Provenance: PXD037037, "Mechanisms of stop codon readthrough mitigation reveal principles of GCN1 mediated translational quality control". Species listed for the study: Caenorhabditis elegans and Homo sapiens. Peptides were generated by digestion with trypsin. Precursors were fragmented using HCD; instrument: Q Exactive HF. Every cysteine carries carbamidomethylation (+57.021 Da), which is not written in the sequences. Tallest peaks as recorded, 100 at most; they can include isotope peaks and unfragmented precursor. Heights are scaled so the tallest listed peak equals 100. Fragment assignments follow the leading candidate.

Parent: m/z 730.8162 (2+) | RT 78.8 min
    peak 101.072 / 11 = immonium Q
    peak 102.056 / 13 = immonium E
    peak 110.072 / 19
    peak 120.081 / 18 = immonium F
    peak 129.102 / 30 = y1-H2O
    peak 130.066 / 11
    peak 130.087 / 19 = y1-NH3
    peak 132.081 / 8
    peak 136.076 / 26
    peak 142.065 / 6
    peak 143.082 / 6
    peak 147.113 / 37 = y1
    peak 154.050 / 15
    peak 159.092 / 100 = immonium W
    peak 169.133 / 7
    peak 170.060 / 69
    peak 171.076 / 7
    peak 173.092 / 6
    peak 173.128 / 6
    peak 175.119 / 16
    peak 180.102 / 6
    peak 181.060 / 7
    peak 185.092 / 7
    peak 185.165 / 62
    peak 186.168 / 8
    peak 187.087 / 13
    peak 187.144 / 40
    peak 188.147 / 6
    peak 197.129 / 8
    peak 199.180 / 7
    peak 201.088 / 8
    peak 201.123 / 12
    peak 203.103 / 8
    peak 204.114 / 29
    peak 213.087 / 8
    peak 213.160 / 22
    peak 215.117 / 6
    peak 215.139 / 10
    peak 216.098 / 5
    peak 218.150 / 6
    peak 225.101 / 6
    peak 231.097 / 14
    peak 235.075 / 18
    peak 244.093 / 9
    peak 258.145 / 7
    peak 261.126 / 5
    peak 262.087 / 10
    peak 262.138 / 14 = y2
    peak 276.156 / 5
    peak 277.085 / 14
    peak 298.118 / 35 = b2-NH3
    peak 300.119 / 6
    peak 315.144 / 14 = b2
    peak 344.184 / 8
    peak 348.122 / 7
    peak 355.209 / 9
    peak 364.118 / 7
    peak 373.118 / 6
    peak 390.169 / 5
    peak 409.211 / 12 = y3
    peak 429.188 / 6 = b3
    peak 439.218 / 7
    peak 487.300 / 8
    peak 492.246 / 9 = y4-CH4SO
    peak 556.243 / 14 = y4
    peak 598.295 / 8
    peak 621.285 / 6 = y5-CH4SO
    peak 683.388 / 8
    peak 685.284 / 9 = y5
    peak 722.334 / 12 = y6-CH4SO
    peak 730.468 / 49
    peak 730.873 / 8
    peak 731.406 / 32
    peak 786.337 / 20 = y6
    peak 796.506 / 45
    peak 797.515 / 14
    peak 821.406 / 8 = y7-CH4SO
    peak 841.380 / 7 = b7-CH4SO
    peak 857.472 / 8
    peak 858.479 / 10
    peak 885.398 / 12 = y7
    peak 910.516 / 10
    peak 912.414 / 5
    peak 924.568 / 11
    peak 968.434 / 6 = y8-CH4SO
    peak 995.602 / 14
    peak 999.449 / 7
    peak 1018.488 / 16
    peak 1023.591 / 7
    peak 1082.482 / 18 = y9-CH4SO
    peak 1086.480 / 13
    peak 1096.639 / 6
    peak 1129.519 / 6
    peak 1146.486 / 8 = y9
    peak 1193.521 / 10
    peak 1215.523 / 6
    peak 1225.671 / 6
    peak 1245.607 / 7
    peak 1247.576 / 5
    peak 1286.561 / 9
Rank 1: WQNM[Oxidation]VTEM[Oxidation]FDK 99%
Calculated mass: 1459.6112 Da; Precursor error: +4.6 ppm; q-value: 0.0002; From protein: Transmembrane protein (msa-1, P91844); Protein's organism: Caenorhabditis elegans; Residues the ladder does not order: W1-Q2
Looks chimeric with: RLANVEVQLYEK/2 at m/z 731.41, with y2 276.16, y3 439.22, b6 683.39, b8 910.52, b9 1023.59